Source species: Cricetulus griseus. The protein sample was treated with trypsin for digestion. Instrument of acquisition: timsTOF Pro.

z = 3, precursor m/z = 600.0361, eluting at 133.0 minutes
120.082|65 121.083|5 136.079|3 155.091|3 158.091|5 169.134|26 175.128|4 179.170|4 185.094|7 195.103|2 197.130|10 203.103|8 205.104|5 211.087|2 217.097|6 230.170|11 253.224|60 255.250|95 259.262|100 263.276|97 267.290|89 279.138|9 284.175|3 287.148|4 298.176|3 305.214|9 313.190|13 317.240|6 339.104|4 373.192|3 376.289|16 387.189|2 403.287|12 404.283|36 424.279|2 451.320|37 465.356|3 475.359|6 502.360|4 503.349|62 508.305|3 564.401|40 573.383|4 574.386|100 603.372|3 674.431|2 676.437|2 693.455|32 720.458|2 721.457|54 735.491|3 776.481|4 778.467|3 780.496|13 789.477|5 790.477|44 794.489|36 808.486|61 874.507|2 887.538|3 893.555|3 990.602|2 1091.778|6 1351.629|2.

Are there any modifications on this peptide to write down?
Yes, the following: a TMTpro tag on the N-terminus and a TMTpro tag on K11.

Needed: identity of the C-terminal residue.
It is lysine (K).

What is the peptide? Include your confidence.
  [TMTpro]-VVAFSPVTELK[TMTpro] (99%)

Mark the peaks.
y1 +K[TMTpro] at 451.32; y2 +L at 564.40; y3 +E at 693.46; y4 +T at 794.49; y5 +V at 893.56; y6 +P at 990.60; b1 +[TMTpro]-V at 404.28; b2 +V at 503.35; b3 +A at 574.39; b4 +F at 721.46; b5 +S at 808.49; y4-H2O at 776.48; b5-H2O at 790.48; b6-H2O at 887.54; a1 at 376.29; a2 at 475.36; a5 at 780.50; internal PVT at 298.18; Imm-F at 120.08; whole tag at 305.21

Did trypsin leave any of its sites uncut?
Zero missed sites.

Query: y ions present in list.
y1, y2, y3, y4, y5 and y6.

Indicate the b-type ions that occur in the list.
b1, b2, b3, b4 and b5.

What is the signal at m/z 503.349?
The ion b2 gives the peak at m/z 503.349; it corresponds to the first 2 residues (VV), charge 1+.